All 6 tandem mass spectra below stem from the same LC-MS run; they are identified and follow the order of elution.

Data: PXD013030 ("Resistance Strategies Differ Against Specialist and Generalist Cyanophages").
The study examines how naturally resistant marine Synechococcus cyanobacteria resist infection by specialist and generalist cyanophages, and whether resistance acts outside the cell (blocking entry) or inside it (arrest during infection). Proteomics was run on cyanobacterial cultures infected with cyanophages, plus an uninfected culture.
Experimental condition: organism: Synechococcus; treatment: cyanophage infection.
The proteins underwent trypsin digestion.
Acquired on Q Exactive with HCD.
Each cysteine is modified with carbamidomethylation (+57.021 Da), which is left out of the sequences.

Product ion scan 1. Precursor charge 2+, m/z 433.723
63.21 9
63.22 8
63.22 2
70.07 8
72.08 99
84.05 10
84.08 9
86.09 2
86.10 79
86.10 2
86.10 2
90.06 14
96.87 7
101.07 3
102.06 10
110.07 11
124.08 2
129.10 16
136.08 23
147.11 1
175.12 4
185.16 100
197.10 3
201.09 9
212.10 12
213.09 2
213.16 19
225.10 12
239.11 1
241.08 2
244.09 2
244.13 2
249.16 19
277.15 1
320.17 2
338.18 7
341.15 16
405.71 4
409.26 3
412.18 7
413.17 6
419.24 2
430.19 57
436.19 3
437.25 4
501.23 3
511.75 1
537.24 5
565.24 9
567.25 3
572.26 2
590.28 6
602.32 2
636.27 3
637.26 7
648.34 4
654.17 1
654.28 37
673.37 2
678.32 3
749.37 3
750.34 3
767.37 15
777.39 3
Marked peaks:
m/z 90.06: y1 +A
m/z 430.19: y4 +PNE
m/z 567.25: y5 +H
m/z 654.28: y6 +S
m/z 767.37: y7 +I
m/z 213.16: b2 +VI
m/z 437.25: b4 +SH
m/z 648.34: b6 +PN
m/z 777.39: b7 +E
m/z 201.09: y2-H2O
m/z 412.18: y4-H2O
m/z 413.17: y4-NH3
m/z 636.27: y6-H2O
m/z 637.26: y6-NH3
m/z 750.34: y7-NH3
m/z 419.24: b4-H2O
m/z 185.16: a2
m/z 409.26: a4
m/z 197.10: int SH-CO
m/z 212.10: int PN
m/z 225.10: int SH
m/z 244.09: int NE
m/z 320.17: int ISH-H2O
m/z 338.18: int ISH
m/z 341.15: int PNE
m/z 436.19: int SHPN
m/z 70.07: P immonium
m/z 72.08: V immonium
m/z 84.05: E-H2O immonium
m/z 86.10: L/I immonium
m/z 102.06: E immonium
m/z 110.07: H immonium
Top candidate: VISHPNEA
Certainty: 99%
Modifications: none
Chemical formula: C37H59N11O13
Intensity explained: 79%

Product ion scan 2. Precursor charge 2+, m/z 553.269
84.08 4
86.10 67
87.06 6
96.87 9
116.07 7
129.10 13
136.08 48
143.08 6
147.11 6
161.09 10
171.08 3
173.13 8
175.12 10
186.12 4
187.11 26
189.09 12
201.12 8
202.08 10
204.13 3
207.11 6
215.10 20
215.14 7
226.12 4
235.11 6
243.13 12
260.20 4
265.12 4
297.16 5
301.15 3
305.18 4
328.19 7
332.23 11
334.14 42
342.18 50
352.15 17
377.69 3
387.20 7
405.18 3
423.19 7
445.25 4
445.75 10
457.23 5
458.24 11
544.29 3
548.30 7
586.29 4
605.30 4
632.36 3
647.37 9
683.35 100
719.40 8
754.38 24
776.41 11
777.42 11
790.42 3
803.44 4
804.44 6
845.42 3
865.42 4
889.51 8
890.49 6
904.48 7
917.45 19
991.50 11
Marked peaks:
m/z 175.12: y1 +R
m/z 387.20: y3 +PD
m/z 458.24: y4 +A
m/z 586.29: y5 +Q
m/z 683.35: y6 +P
m/z 342.18: y6^2
m/z 754.38: y7 +A
m/z 377.69: y7^2
m/z 917.45: y8 +Y
m/z 189.09: b2 +ST
m/z 352.15: b3 +Y
m/z 423.19: b4 +A
m/z 171.08: b2-H2O
m/z 334.14: b3-H2O
m/z 405.18: b4-H2O
m/z 161.09: a2
m/z 207.11: int YA-CO
m/z 226.12: int PQ
m/z 235.11: int YA
m/z 265.12: int TY
m/z 297.16: int APQ
m/z 136.08: Y immonium
Top candidate: STYAPQAPDR
Certainty: 99%
Modifications: none
Chemical formula: C47H72N14O17
Intensity explained: 52%

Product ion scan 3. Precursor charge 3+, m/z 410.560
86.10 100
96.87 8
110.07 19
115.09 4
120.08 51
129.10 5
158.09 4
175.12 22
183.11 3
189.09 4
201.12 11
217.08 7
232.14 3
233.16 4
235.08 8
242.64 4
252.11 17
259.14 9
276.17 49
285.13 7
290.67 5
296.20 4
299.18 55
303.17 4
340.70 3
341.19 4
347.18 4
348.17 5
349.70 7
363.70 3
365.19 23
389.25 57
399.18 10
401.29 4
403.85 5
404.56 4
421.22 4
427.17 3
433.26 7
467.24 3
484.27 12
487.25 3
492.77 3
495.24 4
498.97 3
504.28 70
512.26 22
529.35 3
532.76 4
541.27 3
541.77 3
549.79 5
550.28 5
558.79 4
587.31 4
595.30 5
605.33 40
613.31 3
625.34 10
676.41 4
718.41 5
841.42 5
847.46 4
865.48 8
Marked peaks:
m/z 175.12: y1 +R
m/z 276.17: y2 +T
m/z 389.25: y3 +I
m/z 504.28: y4 +D
m/z 605.33: y5 +T
m/z 303.17: y5^2
m/z 718.41: y6 +L
m/z 865.48: y7 +F
m/z 558.79: y9^2 +NH
m/z 365.19: b3 +LNH
m/z 512.26: b4 +F
m/z 625.34: b5 +L
m/z 363.70: b6^2 +T
m/z 841.42: b7 +D
m/z 421.22: b7^2
m/z 158.09: y1-NH3
m/z 259.14: y2-NH3
m/z 487.25: y4-NH3
m/z 587.31: y5-H2O
m/z 847.46: y7-H2O
m/z 492.77: y8-H2O^2
m/z 549.79: y9-H2O^2
m/z 550.28: y9-NH3^2
m/z 347.18: b3-H2O
m/z 348.17: b3-NH3
m/z 495.24: b4-NH3
m/z 484.27: a4
m/z 404.56: prec-H2O^3
m/z 189.09: int TD-CO
m/z 217.08: int TD
m/z 252.11: int NH
m/z 285.13: int HF
m/z 399.18: int NHF
m/z 86.10: L/I immonium
m/z 110.07: H immonium
m/z 120.08: F immonium
Top candidate: LNHFLTDITR
Certainty: 99%
Modifications: none
Chemical formula: C55H88N16O16
Intensity explained: 77%

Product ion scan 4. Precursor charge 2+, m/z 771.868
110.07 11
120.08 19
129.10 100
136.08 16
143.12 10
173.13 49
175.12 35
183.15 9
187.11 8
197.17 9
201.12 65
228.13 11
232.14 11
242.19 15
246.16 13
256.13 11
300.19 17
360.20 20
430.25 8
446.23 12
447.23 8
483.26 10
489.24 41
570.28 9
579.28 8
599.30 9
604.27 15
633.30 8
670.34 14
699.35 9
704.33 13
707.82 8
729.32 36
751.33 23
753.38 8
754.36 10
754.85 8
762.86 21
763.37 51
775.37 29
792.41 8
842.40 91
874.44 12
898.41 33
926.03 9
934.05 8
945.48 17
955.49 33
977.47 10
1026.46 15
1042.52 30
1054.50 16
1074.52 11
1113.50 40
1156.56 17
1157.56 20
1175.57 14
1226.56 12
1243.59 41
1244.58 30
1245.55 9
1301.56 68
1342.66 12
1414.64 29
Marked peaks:
m/z 175.12: y1 +R
m/z 232.14: y2 +G
m/z 360.20: y3 +Q
m/z 489.24: y4 +E
m/z 604.27: y5 +D
m/z 751.33: y6 +F
m/z 898.41: y7 +F
m/z 1026.46: y8 +Q
m/z 1113.50: y9 +S
m/z 1301.56: y11 +GM
m/z 1414.64: y12 +L
m/z 707.82: y12^2
m/z 242.19: b2 +KL
m/z 430.25: b4 +GM
m/z 792.41: b7 +SQF
m/z 1054.50: b9 +FD
m/z 762.86: prec-H2O^2
m/z 763.37: prec-NH3^2
m/z 120.08: F immonium
Top candidate: KLGMSQFFDEQGR
Certainty: 90%
Modifications: none
Chemical formula: C67H103N19O21S
Intensity explained: 35%

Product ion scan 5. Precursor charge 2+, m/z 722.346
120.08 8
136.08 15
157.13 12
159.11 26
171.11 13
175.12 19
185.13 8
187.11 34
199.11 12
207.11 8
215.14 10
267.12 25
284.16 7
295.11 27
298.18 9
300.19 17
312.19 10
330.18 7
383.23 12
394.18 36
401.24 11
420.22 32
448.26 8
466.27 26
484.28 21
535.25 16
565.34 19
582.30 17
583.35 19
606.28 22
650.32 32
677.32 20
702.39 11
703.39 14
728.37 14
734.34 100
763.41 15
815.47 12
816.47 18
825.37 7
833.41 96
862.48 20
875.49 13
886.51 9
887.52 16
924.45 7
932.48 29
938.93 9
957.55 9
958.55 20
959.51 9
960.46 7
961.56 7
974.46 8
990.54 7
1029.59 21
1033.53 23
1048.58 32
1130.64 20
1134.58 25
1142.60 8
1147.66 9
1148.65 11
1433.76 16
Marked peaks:
m/z 175.12: y1 +R
m/z 582.30: y4 +PFY
m/z 924.45: y7 +QVD
m/z 1134.58: y9-H2O
m/z 207.11: a2
m/z 120.08: F immonium
m/z 136.08: Y immonium
Top candidate: YAGDLQVDPFYR
Certainty: 90%
Modifications: none
Chemical formula: C67H94N16O20
Intensity explained: 8%

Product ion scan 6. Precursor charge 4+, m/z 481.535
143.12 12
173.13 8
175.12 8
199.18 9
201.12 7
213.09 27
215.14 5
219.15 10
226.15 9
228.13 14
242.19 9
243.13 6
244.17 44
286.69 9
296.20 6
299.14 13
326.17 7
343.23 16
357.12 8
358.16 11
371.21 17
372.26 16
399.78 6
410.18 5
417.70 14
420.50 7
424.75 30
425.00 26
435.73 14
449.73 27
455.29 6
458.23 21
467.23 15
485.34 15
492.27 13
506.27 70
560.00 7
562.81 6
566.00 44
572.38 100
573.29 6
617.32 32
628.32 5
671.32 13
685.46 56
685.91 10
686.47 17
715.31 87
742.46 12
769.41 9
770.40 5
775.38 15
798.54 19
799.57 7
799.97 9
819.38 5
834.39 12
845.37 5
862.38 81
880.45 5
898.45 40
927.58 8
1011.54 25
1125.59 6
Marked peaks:
m/z 244.17: y2 +PK
m/z 372.26: y3 +K
m/z 485.34: y4 +L
m/z 572.38: y5 +S
m/z 286.69: y5^2
m/z 685.46: y6 +L
m/z 343.23: y6^2
m/z 798.54: y7 +L
m/z 399.78: y7^2
m/z 927.58: y8 +E
m/z 685.91: y12^2
m/z 742.46: y13^2 +I
m/z 799.97: y14^2 +D
m/z 566.00: y15^3 +P
m/z 424.75: y15^4
m/z 228.13: b3 +GGL
m/z 226.15: y2-H2O
m/z 455.29: y8-H2O^2
m/z 326.17: int LPD
m/z 425.00: y15^4 13C
Top candidate: GGLPDIKDSLELLSLKPK
Certainty: 99%
Modifications: none
Chemical formula: C87H151N21O27
Intensity explained: 38%